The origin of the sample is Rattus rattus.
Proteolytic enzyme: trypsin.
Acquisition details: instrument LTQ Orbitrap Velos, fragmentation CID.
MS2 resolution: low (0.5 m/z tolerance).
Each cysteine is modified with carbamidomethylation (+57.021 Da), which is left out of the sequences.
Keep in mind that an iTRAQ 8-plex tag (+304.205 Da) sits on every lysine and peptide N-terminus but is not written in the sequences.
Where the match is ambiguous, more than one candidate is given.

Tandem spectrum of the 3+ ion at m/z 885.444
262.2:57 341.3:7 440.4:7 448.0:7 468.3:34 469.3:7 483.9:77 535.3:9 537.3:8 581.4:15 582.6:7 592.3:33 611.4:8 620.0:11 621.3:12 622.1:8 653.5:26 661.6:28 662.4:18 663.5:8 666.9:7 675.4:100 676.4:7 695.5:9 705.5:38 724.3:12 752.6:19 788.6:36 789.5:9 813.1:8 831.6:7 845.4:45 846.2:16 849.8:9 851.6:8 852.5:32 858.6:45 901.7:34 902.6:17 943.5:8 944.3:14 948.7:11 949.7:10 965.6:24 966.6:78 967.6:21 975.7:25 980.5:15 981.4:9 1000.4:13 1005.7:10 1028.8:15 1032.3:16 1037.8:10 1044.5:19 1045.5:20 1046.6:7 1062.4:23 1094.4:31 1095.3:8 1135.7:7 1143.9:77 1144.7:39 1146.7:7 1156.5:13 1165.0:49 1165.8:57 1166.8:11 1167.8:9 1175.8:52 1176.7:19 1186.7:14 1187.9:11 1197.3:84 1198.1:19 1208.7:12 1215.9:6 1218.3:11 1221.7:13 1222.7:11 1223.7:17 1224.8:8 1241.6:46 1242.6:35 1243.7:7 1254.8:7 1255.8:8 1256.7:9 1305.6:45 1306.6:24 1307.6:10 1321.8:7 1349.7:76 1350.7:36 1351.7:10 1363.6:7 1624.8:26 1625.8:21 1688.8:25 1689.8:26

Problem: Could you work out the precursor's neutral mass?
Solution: With 1.00728 as the proton mass, (m/z − 1.00728) × 3 = 2653.310 Da.

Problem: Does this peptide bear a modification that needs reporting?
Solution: Yes, this peptide has oxidation on M15.

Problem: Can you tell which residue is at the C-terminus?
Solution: It is arginine (R).

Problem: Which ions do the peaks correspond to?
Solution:
y2	262.2
a1	440.4
b1	468.3
b1 iso1	469.3
b5^2	483.9
y5	535.3
b2	581.4
b2 iso1	582.6
y6	592.3
b8^2	611.4
y13^2	653.5
b9^2	675.4
b3	695.5
y7	705.5
b11^2	752.6
b13^2 or y17^2	845.4
b4	851.6
y8	852.5
y9	965.6
b5	966.6
b5 iso1	967.6
b15^2	975.7
y19^2	980.5
b16^2	1032.3
y20^2	1037.8
b6-H2O	1045.5
y21^2 or y10	1094.4
b7-H2O	1146.7
b20^2	1197.3
y12	1208.7
b8	1221.7
b8 iso1	1222.7
y13	1305.6
y13 iso1	1306.6
a9	1321.8
b9	1349.7
b9 iso1	1350.7
y17	1688.8

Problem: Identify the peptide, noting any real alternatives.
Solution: YLNRDPTGQPGGELM[+15.9949]LGGTDSR (almost certain, 99%)